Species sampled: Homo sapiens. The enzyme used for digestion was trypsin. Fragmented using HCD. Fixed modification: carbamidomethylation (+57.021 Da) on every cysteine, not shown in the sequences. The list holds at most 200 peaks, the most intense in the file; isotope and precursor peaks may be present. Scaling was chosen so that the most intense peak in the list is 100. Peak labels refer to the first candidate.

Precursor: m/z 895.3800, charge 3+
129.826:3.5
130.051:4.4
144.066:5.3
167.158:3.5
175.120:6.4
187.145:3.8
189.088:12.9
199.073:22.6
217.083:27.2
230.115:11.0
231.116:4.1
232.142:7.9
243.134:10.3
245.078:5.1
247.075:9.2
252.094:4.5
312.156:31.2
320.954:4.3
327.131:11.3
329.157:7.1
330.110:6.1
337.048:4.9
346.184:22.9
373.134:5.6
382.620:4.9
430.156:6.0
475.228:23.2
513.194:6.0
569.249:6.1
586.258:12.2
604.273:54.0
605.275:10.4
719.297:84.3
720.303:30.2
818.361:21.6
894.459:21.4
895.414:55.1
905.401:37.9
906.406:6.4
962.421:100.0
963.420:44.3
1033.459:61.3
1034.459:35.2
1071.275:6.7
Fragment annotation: y1 = 175.120 | a2 = 189.088 | b2-H2O = 199.073 | b2 = 217.083 | int. TQ = 230.115 | int. VM = 231.116 | y2 = 232.142 | int. LE = 243.134 | int. DE = 245.078 | int. MD = 247.075 | b3-H2O = 312.156 | y3-NH3 = 329.157 | y3 = 346.184 | int. EEN = 373.134 | int. EENG = 430.156 | y4 = 475.228 | y5-H2O = 586.258 | y5 = 604.273 | y5 isotope = 605.275 | y6 = 719.297 | y6 isotope = 720.303 | y7 = 818.361 | y8 = 905.401 | y8 isotope = 906.406 | y9 = 962.421 | y9 isotope = 963.420 | y10 = 1033.459 | y10 isotope = 1034.459
Candidate: DTLEGAGDTSEVMDTQAGSVDEENGR as its M+1 isotope [0.65]; DTLEGAGDTSEVMDTQ[+0.9840]AGSVDEENGR [0.25]
From protein: Set1/Ash2 histone methyltransferase complex subunit ASH2 (ASH2L, Q9UBL3)
Species: Homo sapiens
Measured neutral mass: 2683.118 Da (M+1 peak)